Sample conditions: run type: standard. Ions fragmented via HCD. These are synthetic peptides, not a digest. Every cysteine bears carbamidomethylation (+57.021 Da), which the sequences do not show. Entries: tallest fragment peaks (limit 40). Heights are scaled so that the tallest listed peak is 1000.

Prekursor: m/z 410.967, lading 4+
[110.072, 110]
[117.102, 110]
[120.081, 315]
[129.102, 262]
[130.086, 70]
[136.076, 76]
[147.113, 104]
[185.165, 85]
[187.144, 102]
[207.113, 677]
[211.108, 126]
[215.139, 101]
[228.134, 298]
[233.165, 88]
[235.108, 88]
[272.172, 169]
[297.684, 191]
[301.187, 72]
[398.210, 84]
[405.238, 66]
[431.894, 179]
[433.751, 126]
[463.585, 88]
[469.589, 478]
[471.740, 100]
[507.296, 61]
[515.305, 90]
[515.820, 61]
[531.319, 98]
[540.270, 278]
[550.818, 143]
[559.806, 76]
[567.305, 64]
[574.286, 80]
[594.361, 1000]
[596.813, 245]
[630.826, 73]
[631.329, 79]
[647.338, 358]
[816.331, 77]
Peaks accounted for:
a2: 207.11
y12^3+: 469.59
y11^2+: 647.34
imm. F: 120.08
y9^2+: 540.27
y1-18: 129.10
y10^2+: 596.81
y11^3+: 431.89
imm. H: 110.07
y1: 147.11
LT-28 internal: 187.14
LT internal: 215.14
y8^2+: 471.74
b2: 235.11
y10^3+: 398.21
y1-17: 130.09
Putative peptide: SFLTLHQRTHTGDK
Assignment confidence: very likely
PTMs: none | Elemental formula: C71H113N23O22 | Calculated mass: 1639.8431 Da | Explained intensity: 51% | Bonds covered: 6 of 13 | Observed mass: 1639.839 Da | Order not fixed by the main ion series: S1-F2, Q7-D13